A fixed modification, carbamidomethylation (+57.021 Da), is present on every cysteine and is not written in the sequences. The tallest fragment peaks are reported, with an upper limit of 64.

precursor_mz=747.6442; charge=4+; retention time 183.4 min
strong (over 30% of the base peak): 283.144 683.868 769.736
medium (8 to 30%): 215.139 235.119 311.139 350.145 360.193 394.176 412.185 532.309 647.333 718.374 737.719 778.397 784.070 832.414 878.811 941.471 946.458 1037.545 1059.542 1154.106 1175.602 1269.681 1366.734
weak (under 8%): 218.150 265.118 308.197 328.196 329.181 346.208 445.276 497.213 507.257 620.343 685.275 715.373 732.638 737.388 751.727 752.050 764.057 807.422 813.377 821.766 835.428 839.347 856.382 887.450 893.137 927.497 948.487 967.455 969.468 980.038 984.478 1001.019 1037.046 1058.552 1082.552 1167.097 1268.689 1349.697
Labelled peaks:
ion	m/z
int(TL)	215.139
y_2	218.150
int(PH)	235.119
int(YT)	265.118
a_2	283.144
int(PPL)	308.197
b_2	311.139
y_3-18	328.196
y_3-17	329.181
y_3	346.208
int(PHD)	350.145
b_3-18	394.176
b_3	412.185
y_4	445.276
int(PHDF)	497.213
b_4-18	507.257
y_5	532.309
b_5-18	620.343
y_6	647.333
y_13^2+	683.868
int(PHDFGM)	685.275
y_7	718.374
y_21^3+	784.070
y_22^3+	821.766
y_8	832.414
y_24^3+	893.137
y_17^2+	927.497
y_9	946.458
y_19^2+	1058.552
y_10	1059.542
y_21-17^2+	1167.097
y_21^2+	1175.602
y_12	1269.681
y_13-17	1349.697
y_13	1366.734
Candidate: FYTLIPHDFGMK[Carbamyl]KPPLLNNADSVQAK
Posterior probability: 60%
Lower-ranked matches: FYTLIPHDFGMKK[Carbamyl]PPLLNNADSVQAK - 40%
Protein match: Poly [ADP-ribose] polymerase 1 (PARP1, P09874); Position in protein: 736-761

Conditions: Sample origin: Homo sapiens. Allele-specific transcription factor binding at colorectal cancer risk SNPs was mapped by DNA pulldown of nuclear extracts from colorectal cancer cell lines with reference or alternate allele oligonucleotides, followed by quantitative proteomics. The design compares the two alleles of each SNP, with rs1800734 studied in most depth across three cell lines. Sample conditions: strain: LoVo. Enzyme used for proteolysis: trypsin. Fragmented using HCD.